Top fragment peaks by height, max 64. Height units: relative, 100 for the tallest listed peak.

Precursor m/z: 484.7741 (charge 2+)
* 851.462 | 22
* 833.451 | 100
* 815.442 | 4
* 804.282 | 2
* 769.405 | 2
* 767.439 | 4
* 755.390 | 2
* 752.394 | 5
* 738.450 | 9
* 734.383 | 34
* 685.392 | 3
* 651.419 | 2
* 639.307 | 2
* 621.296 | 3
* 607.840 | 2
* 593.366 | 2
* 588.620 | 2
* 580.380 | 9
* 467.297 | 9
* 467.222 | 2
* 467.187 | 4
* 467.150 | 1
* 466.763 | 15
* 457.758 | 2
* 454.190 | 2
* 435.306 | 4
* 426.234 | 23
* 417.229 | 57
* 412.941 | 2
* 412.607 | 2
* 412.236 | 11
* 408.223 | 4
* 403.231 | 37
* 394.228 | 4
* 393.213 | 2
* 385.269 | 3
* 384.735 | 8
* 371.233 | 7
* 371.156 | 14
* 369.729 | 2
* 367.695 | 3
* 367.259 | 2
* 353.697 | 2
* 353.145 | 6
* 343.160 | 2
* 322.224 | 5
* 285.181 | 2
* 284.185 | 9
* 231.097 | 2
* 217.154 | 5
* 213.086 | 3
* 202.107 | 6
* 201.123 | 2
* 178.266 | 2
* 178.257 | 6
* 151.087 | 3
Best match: ETSALHIVV [99%]
Calculated monoisotopic mass: 967.5338 Da
Precursor mass error: -0.2 ppm
Bond coverage: 7 of 8
Protein: Ceramide kinase (CERK, Q8TCT0)
Residues whose order the peaks leave open: E1-T2
Explained peaks:
- 213.086: b2-H2O
- 217.154: y2
- 231.097: b2
- 367.695: b7-H2O^2+
- 369.729: y7^2+
- 371.156: b4-H2O
- 417.229: b8-H2O^2+
- 426.234: b8^2+
- 467.297: y4
- 580.380: y5
- 621.296: b6-H2O
- 639.307: b6
- 651.419: y6
- 734.383: b7-H2O
- 738.450: y7
- 752.394: b7
- 833.451: b8-H2O
- 851.462: b8

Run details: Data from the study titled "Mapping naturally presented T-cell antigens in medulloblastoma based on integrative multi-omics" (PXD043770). The sample material stems from Homo sapiens. Sample details: material: brain tumor tissue; clinical group: medulloblastoma; extract: HLA class I immunoprecipitation (W6/32). The peptides were measured without protease digestion. Measured on Orbitrap Fusion Lumos (CID).